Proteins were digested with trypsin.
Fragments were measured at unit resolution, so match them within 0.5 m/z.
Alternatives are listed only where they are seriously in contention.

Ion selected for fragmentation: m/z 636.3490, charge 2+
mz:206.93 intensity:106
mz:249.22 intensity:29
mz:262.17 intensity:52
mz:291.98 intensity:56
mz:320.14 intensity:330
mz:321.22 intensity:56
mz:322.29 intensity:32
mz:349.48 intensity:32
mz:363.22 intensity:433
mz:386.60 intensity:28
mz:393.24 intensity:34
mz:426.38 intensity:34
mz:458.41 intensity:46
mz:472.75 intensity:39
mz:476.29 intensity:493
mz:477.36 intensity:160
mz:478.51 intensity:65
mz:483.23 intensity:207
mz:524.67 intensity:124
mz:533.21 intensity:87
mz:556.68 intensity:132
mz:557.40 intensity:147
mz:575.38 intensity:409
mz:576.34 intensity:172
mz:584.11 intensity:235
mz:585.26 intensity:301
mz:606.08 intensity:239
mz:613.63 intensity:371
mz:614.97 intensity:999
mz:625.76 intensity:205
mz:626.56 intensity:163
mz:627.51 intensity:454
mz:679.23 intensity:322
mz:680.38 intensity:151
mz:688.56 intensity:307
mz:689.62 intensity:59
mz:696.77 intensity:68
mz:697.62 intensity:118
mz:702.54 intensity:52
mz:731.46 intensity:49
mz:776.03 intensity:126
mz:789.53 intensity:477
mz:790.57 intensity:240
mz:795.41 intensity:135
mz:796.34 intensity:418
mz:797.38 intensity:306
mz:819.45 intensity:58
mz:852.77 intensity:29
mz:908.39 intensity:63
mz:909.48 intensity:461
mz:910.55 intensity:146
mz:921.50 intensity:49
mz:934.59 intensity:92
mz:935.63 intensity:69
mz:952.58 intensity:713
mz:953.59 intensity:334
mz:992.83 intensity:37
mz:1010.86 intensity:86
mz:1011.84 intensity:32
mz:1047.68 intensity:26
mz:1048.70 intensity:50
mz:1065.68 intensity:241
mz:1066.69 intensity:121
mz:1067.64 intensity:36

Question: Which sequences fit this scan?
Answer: [+43.0058]-YLYTLVITDK [90%]

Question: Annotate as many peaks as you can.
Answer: 262.17 y2; 320.14 b2; 363.22 y3; 458.41 y4-H2O; 476.29 y4; 477.36 y4 iso1; 483.23 b3; 557.40 y5-H2O; 575.38 y5; 576.34 y5 iso1; 627.51 p-H2O++; 688.56 y6; 689.62 y6 iso1; 789.53 y7; 790.57 y7 iso1; 796.34 b6; 909.48 b7; 910.55 b7 iso1; 934.59 y8-H2O; 952.58 y8; 953.59 y8 iso1; 1047.68 y9-H2O; 1048.70 y9-NH3; 1065.68 y9; 1066.69 y9 iso1

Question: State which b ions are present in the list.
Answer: b2, b3, b6 and b7.

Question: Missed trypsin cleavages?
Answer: No missed sites.

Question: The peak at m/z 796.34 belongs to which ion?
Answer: Ion: b6. m/z: 796.34. Corresponds to the first 6 residues (YLYTLV), charge 1+.